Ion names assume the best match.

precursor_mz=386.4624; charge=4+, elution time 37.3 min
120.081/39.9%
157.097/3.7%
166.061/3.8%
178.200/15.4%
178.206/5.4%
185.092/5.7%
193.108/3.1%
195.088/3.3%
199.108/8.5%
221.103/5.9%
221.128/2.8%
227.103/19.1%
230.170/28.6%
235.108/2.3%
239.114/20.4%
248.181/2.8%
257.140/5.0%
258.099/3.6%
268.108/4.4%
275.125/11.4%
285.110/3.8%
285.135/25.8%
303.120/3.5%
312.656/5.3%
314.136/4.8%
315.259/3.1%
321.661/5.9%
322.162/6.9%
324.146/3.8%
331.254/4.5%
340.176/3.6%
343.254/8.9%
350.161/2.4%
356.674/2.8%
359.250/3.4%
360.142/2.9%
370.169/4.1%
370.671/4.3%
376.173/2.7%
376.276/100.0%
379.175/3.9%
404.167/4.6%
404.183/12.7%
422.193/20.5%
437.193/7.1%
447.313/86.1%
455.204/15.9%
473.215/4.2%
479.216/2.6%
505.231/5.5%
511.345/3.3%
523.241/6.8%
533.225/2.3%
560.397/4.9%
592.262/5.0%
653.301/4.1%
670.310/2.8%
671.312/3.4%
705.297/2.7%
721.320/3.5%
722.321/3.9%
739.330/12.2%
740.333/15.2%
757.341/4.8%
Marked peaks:
- y1 +K(tmt), 376.276
- y2 +A, 447.313
- y3 +I, 560.397
- b2 +FH, 285.135
- b3 +H, 422.193
- b4 +T, 523.241
- b5 +F, 670.310
- b6 +S, 757.341
- b6 2+, 379.175
- y1-NH3, 359.250
- b3-H2O, 404.183
- b4-H2O, 505.231
- b6-H2O, 739.330
- b6-H2O 2+, 370.169
- a2, 257.140
- int SP-CO, 157.097
- int SP, 185.092
- int PE-CO, 199.108
- int HT-H2O, 221.103
- int PE, 227.103
- int FS, 235.108
- int HT, 239.114
- int HH, 275.125
- int SPE, 314.136
- int HHT, 376.173
- int HTFS, 473.215
- imm(F), 120.081
- whole tag, 230.170
Putative IDs:
  FHHTFSPEIAK(tmt): 99%
Mods: a TMT 6/10/11-plex tag on K11
Precursor mass error: +0.7 ppm
Share of listed intensity explained: 72%
Bond coverage: 8 of 10
Protein: Protein disulfide-isomerase A4 (Pdia4, P08003)
Residues the ladder does not order: F1-H2, P7-E8

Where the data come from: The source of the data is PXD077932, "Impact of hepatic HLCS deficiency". Sample from Mus musculus. Experimental condition: run type: fraction series; material: liver; genotype: Hlcs floxed; time: 24 h fasted; tmt mix: eGFP-injected control and iCre-injected Hlcs liver knockout; fraction: 16. Peptides were generated by digestion with trypsin. For these measurements the instrument was Orbitrap Fusion Lumos and fragmentation was done by HCD.